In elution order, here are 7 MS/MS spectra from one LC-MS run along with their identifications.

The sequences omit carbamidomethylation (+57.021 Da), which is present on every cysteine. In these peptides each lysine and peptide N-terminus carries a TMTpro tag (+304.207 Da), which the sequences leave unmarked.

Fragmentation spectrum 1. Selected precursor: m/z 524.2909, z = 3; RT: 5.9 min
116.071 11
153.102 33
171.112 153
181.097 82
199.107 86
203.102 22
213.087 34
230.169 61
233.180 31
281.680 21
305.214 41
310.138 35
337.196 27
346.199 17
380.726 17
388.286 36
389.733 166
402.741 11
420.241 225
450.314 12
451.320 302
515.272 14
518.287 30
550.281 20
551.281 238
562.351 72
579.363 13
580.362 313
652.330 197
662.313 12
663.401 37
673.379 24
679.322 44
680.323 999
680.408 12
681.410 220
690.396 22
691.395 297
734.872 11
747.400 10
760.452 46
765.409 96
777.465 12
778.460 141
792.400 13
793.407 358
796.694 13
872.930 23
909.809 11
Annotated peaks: 451.320 (y_1 +K), 580.362 (y_2 +E), 681.410 (y_3 +T), 778.460 (y_4 +P), 389.733 (y_4(2+)), 420.241 (b_1 +D), 551.281 (b_2 +M), 680.323 (b_3 +E), 793.407 (b_4 +L), 562.351 (y_2-18), 281.680 (y_2-18(2+)), 663.401 (y_3-18), 760.452 (y_4-18), 380.726 (y_4-18(2+)), 662.313 (b_3-18), 652.330 (a_3), 765.409 (a_4), 518.287 (precursor-18(3+)), 171.112 (internal-PT-28), 181.097 (internal-PT-18), 199.107 (internal-PT), 305.214 (whole tag)
Proposed sequence: DMELPTEK (prob. 0.99)
PTMs: only the fixed ones; Elemental formula: C56[13C]14H117N11[15N]4O22S; Bonds covered: 7 of 7; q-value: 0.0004; Species: Homo sapiens; Observed mass: 1569.851 Da; Stretches of unproven order: none

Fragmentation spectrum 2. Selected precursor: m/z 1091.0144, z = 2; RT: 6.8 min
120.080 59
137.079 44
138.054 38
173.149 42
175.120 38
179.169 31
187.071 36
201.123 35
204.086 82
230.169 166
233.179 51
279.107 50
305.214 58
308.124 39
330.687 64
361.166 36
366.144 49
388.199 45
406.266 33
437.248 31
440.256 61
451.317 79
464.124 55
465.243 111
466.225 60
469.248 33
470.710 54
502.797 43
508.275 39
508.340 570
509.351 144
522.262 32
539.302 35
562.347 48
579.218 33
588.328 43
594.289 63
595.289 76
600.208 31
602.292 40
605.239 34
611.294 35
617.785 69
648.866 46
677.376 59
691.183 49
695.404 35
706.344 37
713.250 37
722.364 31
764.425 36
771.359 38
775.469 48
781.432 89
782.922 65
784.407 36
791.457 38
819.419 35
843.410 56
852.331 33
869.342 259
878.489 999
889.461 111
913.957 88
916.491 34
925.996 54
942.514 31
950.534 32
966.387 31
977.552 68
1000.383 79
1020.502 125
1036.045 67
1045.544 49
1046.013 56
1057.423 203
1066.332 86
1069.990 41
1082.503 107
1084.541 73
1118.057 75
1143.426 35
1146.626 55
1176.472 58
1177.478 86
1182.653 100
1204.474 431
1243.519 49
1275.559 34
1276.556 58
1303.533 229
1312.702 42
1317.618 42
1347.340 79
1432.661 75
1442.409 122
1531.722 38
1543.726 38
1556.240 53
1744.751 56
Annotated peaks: 451.317 (y_1 +K), 508.340 (y_2 +G), 781.432 (y_5 +SAD), 878.489 (y_6 +P), 977.552 (y_7 +V), 1312.702 (y_10 +MGF), 465.243 (b_1 +C), 594.289 (b_2 +E), 869.342 (b_4 +CD), 1000.383 (b_5 +M), 1204.474 (b_7 +GF), 1303.533 (b_8 +V), 677.376 (y_4-17), 437.248 (a_1), 1176.472 (a_7), 1082.503 (precursor-17(2+)), 187.071 (internal-AD), 464.124 (internal-CDMG), 120.080 (Imm-F), 305.214 (whole tag)
Proposed sequence: CECDMGFVPSADGK (prob. 0.99)
PTMs: only the fixed ones; Elemental formula: C79[13C]14H147N19[15N]4O30S3; Bonds covered: 9 of 13; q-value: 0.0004; Species: Homo sapiens; Observed mass: 2180.014 Da; Stretches of unproven order: C3-D4, G6-F7, S10-D12

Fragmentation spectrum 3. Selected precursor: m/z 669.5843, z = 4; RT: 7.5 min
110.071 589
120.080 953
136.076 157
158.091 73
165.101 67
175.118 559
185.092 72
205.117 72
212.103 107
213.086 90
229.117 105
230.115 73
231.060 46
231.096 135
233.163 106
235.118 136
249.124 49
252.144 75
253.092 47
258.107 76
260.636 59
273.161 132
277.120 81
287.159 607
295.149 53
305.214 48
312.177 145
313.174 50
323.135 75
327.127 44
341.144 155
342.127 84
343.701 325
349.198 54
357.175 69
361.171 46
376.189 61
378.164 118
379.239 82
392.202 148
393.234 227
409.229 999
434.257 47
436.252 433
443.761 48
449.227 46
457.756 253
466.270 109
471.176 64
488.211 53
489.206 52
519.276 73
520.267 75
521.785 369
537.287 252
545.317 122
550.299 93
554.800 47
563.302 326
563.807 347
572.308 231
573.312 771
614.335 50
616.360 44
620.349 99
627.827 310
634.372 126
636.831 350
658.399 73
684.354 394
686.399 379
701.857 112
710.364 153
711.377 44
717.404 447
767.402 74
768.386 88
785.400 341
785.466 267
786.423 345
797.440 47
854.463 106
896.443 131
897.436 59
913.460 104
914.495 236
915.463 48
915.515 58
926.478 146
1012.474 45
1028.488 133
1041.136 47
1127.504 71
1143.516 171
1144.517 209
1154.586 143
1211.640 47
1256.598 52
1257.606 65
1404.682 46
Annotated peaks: 175.118 (y_1 +R), 312.177 (y_2 +H), 409.229 (y_3 +P), 205.117 (y_3(2+)), 537.287 (y_4 +Q), 684.354 (y_5 +F), 785.400 (y_6 +T), 913.460 (y_7 +Q), 1028.488 (y_8 +D), 1143.516 (y_9 +D), 1256.598 (y_10 +I), 436.252 (b_1 +M), 573.312 (b_2 +H), 287.159 (b_2(2+)), 686.399 (b_3 +I), 343.701 (b_3(2+)), 785.466 (b_4 +V), 393.234 (b_4(2+)), 457.756 (b_5(2+) +E), 521.785 (b_6(2+) +Q), 572.308 (b_7(2+) +T), 636.831 (b_8(2+) +E), 710.364 (b_9(2+) +F), 158.091 (y_1-17), 295.149 (y_2-17), 392.202 (y_3-17), 519.276 (y_4-18), 260.636 (y_4-17(2+)), 563.302 (b_7-18(2+)), 627.827 (b_8-18(2+)), 701.857 (b_9-17(2+)), 545.317 (a_2), 658.399 (a_3), 212.103 (internal-QT-18), 213.086 (internal-TE-18), 229.117 (internal-VE), 230.115 (internal-QT), 231.060 (internal-DD), 231.096 (internal-TE), 235.118 (internal-PH), 249.124 (internal-TF), 258.107 (internal-EQ), 357.175 (internal-VEQ), 378.164 (internal-TEF), 110.071 (Imm-H), 120.080 (Imm-F), 305.214 (whole tag), 563.807 (b_7-18(2+) M+1), 1144.517 (y_9 M+1), 1257.606 (y_10 M+1)
Proposed sequence: MHIVEQTEFIDDQTFQPHR (prob. 0.99)
PTMs: only the fixed ones; Elemental formula: C112[13C]7H180N30[15N]2O36S; Bonds covered: 18 of 18; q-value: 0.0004; Species: Homo sapiens; Observed mass: 2674.308 Da; Stretches of unproven order: none
Probable co-eluting peptide: EVTYELDHPGFQIR (3+), giving 620.349 (y_5), 634.372 (b_3), 717.404 (y_6), 854.463 (y_7), 926.478 (b_5), 1154.586 (b_7)

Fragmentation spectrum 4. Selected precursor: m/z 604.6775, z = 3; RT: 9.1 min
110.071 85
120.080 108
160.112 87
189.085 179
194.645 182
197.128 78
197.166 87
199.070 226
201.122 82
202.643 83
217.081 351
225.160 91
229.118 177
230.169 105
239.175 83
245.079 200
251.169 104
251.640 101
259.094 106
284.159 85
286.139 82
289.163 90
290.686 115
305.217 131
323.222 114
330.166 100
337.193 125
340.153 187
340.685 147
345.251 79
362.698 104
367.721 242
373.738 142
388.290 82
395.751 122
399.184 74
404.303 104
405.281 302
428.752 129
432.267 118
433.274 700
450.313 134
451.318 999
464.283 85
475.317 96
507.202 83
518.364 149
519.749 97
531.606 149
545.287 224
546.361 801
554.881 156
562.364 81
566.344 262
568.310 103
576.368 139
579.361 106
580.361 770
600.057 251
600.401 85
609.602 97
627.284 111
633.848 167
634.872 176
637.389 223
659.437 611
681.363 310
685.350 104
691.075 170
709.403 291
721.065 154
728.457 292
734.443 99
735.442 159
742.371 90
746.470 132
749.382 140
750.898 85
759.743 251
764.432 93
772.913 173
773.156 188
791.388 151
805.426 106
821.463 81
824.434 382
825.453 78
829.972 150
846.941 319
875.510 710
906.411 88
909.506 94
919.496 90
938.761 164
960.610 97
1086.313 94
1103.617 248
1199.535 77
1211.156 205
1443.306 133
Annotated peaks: 451.318 (y_1 +K), 580.361 (y_2 +E), 290.686 (y_2(2+)), 709.403 (y_3 +E), 824.434 (y_4 +D), 633.848 (y_8(2+)), 433.274 (b_1 +Q), 546.361 (b_2 +L), 659.437 (b_3 +L), 746.470 (b_4 +S), 875.510 (b_5 +E), 1103.617 (b_7 +LD), 919.496 (y_5-18), 728.457 (b_4-18), 405.281 (a_1), 518.364 (a_2), 330.166 (internal-LSE)
Proposed sequence: QLLSELDEEK (prob. 0.99)
PTMs: only the fixed ones; Elemental formula: C67[13C]14H136N14[15N]4O27; Bonds covered: 9 of 9; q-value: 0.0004; Species: Homo sapiens; Observed mass: 1811.011 Da; Stretches of unproven order: none

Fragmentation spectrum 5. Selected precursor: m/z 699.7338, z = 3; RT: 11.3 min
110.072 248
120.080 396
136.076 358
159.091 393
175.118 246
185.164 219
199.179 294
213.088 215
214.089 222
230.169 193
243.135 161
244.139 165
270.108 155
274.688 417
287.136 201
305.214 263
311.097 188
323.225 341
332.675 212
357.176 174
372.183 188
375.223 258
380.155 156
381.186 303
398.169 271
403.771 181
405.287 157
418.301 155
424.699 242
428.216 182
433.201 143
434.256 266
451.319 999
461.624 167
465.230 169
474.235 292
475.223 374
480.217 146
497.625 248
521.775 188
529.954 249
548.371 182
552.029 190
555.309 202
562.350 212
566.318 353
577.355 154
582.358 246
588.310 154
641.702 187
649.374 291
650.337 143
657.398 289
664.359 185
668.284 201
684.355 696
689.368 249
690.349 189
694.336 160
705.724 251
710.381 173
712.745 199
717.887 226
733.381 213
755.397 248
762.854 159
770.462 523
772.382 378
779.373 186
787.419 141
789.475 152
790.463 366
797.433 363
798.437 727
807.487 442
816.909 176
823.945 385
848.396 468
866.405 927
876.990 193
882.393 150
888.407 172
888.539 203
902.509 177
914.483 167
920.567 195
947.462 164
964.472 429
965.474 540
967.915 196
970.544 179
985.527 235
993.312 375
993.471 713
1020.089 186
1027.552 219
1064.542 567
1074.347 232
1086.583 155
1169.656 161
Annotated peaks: 451.319 (y_1 +K), 807.487 (y_4 +ENL), 920.567 (y_5 +I), 434.256 (b_1 +E), 779.373 (b_4 +ETD), 866.405 (b_5 +S), 965.474 (b_6 +V), 1064.542 (b_7 +V), 789.475 (y_4-18), 790.463 (y_4-17), 848.396 (b_5-18), 947.462 (b_6-18), 357.176 (internal-IEN), 305.214 (whole tag)
Proposed sequence: EETDSVVLIENLK (prob. 0.99)
PTMs: only the fixed ones; Elemental formula: C80[13C]14H159N17[15N]4O31; Bonds covered: 8 of 12; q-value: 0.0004; Species: Homo sapiens; Observed mass: 2096.180 Da; Stretches of unproven order: E2-D4, E10-L12

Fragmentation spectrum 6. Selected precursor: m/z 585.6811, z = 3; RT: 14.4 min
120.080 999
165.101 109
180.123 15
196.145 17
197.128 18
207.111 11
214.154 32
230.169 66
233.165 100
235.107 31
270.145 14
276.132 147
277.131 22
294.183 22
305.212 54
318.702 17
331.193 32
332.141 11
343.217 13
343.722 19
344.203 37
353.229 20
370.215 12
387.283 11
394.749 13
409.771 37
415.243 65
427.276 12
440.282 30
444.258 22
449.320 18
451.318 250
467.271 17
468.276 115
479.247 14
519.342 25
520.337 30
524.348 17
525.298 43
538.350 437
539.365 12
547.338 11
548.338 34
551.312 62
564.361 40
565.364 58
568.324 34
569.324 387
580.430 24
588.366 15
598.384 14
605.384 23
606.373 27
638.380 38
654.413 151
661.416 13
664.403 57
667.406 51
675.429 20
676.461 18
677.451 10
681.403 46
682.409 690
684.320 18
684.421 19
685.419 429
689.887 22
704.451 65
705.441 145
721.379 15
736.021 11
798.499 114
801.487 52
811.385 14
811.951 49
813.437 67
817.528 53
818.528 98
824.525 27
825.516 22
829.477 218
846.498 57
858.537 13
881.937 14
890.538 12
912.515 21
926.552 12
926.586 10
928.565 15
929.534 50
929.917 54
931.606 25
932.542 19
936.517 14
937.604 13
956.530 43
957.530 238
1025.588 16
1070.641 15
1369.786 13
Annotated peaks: 451.318 (y_1 +K), 538.350 (y_2 +S), 685.419 (y_3 +F), 343.217 (y_3(2+)), 798.499 (y_4 +I), 926.552 (y_5 +Q), 468.276 (b_1 +Y), 569.324 (b_2 +T), 682.409 (b_3 +L), 829.477 (b_4 +F), 957.530 (b_5 +Q), 520.337 (y_2-18), 667.406 (y_3-18), 551.312 (b_2-18), 664.403 (b_3-18), 440.282 (a_1), 654.413 (a_3), 929.534 (a_5), 207.111 (internal-FS-28), 235.107 (internal-FS), 276.132 (internal-FQ), 120.080 (Imm-F), 305.212 (whole tag)
Proposed sequence: YTLFQIFSK (prob. 0.99)
PTMs: only the fixed ones; Elemental formula: C73[13C]14H133N13[15N]4O20; Bonds covered: 8 of 8; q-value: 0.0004; Species: Homo sapiens; Observed mass: 1754.021 Da; Stretches of unproven order: none
Probable co-eluting peptide: TISVILFLNK (3+), giving 519.342 (b_2), 565.364 (y_2), 606.373 (b_3), 705.441 (b_4), 818.528 (b_5), 825.516 (y_4), 931.606 (b_6)

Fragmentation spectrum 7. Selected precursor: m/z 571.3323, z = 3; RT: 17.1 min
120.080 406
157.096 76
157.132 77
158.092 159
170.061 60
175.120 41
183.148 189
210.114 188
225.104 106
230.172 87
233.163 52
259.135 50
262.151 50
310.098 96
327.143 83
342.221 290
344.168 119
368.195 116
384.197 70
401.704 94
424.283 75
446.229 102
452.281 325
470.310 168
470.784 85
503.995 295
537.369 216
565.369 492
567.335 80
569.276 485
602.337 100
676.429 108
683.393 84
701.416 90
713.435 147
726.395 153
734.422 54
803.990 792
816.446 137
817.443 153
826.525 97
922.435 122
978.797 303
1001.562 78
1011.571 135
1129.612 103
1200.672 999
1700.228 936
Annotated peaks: 175.120 (y_1 +R), 602.337 (y_4 +LQW), 701.416 (y_5 +V), 816.446 (y_6 +D), 452.281 (b_1 +F), 565.369 (b_2 +L), 1011.571 (b_6), 158.092 (y_1-17), 344.168 (y_2-17), 1129.612 (y_9-18), 424.283 (a_1), 537.369 (a_2), 120.080 (Imm-F)
Proposed sequence: FLFLADVLQWR (prob. 0.99)
PTMs: only the fixed ones; Elemental formula: C78[13C]7H127N17[15N]2O18; Bonds covered: 6 of 10; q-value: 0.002; Species: Homo sapiens; Observed mass: 1710.975 Da; Stretches of unproven order: F3-A5, L8-W10

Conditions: Species of origin: Homo sapiens. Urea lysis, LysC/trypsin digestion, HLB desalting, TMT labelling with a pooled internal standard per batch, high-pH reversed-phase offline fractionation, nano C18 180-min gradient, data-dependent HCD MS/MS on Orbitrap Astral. Conditions of this sample: run type: fraction series; material: spinal cord tissue; extract: high-pH reversed-phase peptide fraction; fraction: 62. Peptides were produced with trypsin as the protease. Spectra from Orbitrap Astral, fragmentation method HCD.